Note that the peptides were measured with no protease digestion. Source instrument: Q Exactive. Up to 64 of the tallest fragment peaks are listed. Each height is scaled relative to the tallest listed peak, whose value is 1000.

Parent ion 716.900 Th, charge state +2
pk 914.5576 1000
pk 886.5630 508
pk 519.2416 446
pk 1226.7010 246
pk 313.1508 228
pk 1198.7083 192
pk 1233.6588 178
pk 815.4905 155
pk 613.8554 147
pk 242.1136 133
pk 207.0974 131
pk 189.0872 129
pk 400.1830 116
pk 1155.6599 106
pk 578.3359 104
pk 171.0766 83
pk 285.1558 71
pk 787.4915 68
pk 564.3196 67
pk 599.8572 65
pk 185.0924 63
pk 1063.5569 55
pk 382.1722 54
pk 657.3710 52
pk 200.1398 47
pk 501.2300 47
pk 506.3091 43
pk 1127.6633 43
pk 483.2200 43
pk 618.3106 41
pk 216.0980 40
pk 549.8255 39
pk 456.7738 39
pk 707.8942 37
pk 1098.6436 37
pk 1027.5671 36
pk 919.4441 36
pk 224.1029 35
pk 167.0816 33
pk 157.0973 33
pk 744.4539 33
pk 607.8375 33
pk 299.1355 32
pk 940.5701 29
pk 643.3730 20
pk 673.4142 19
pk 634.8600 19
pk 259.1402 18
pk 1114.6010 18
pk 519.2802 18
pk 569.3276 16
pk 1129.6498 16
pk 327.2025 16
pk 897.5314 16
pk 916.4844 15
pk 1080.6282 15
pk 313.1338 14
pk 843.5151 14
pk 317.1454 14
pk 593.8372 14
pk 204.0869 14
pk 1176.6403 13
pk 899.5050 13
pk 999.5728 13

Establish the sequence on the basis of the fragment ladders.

Neutral precursor mass: 1431.785 Da, from m/z 716.900 at charge 2+.

y ladder as read from the C-terminus, with water plus a proton (19.018) as the base:
y2 207.0974: +188.0796 = tentatively G + M, or S + T, order unknown
y ion 519.2416: +312.1442 = a stretch of undetermined residues
y ion 618.3106: +99.0690 = V
y ion 916.4844: +298.1738 = a stretch of undetermined residues
y ion 1063.5569: +147.0725 = F
y ion 1176.6403: +113.0834 = L/I
y ion 1233.6588: +57.0185 = G
Beyond the last y ion, up to the whole peptide (MH+): 199.13 = tentatively A + K, order unknown

The b ions, taken from the N-terminus, build up from a proton (1.007):
b2 200.1398: +199.1325 = tentatively A + K, order unknown
b ion 673.4142: +473.2744 = a stretch of undetermined residues
b ion 744.4539: +71.0397 = A
b ion 815.4905: +71.0366 = A
b ion 914.5576: +99.0671 = V
b ion 1098.6436: +184.0860 = tentatively P + S, order unknown
b ion 1155.6599: +57.0163 = G
b ion 1226.7010: +71.0411 = A
From: last b ion; to: whole peptide (MH+ - H2O); difference: 188.08 = tentatively G + M, or S + T, order unknown

Across the two ladders, b 673.4142 to the complement of y 916.4844: 156.10 = R

What the steps support is [gap 199.1325]GLFRAAV[gap 184.0860]GA[gap 188.0796]; they leave the rest open. L is written for L/I.

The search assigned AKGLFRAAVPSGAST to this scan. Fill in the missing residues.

199.1325: AK, 199.132 by calculation
184.0860: PS, 184.085 by calculation
188.0796: ST, 188.080 by calculation
Total: 1431.783 Da calculated, 1431.785 Da from the precursor.

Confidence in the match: 99%
Matched peaks:
mz,ion
207.0974,y2+
519.2416,y6+
618.3106,y7+
916.4844,y10+
1063.5569,y11+
1176.6403,y12+
1233.6588,y13+
200.1398,b2+
673.4142,b6+
744.4539,b7+
815.4905,b8+
914.5576,b9+
506.3091,b10++
1098.6436,b11+
549.8255,b11++
1155.6599,b12+
578.3359,b12++
1226.7010,b13+
613.8554,b13++
657.3710,b14++
189.0872,y2-H2O+
317.1454,y4-H2O+
501.2300,y6-H2O+
897.5314,b9-NH3+
1080.6282,b11-H2O+
569.3276,b12-H2O++
787.4915,a8+
886.5630,a9+
1127.6633,a12+
1198.7083,a13+
707.8942,precursor-H2O++
157.0973,PS-CO internal
167.0816,PS-H2O internal
185.0924,PS internal
216.0980,SGA internal
224.1029,PSG-H2O internal
242.1136,PSG internal
313.1508,PSGA internal
400.1830,PSGAS internal